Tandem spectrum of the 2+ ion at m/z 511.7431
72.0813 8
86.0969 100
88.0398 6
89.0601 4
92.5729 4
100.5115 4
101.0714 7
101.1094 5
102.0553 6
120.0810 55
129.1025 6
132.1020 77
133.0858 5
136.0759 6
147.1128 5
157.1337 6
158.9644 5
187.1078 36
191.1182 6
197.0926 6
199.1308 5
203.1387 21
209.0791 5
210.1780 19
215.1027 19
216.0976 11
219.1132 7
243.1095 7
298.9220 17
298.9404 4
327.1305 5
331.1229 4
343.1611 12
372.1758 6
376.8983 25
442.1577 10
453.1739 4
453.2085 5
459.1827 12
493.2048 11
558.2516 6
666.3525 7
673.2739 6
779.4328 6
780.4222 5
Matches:
1. DVQNTDFAL, probability 99%
PTMs: none | Molecular formula: C44H67N11O17 | Bonds covered: 6 of 8 | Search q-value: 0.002 | Protein's organism: Nitrososphaera viennensis | Observed mass: 1021.472 Da
Fragment ions: y1 (132.10) | y2 (203.14) | b2 (215.10) | b3 (343.16) | b5 (558.25) | b6 (673.27) | b2-H2O (197.09) | a1 (88.04) | a2 (187.11) | int FA-CO (191.12) | int NT (216.10) | int FA (219.11) | int QN (243.11) | int NTD (331.12) | int QNTD (459.18) | immonium V (72.08) | immonium L/I (86.10) | immonium Q (101.07) | immonium F (120.08)

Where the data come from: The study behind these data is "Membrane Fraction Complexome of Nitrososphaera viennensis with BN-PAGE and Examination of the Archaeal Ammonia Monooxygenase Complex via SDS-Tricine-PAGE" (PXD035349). The sample analysed here came from Nitrososphaera viennensis EN76. Experimental condition: strain: EN76; material: membrane fraction; medium: freshwater medium with ammonium chloride and pyruvate; setting: continuous bioreactor culture; extract: n-dodecyl-beta-D-maltoside solubilised membrane proteins, gel bands. Digestion protease: trypsin. The peptides were measured on Q Exactive HF. The peak lists were processed by MaxQuant, which moves fragments of known charge to their 1+ m/z.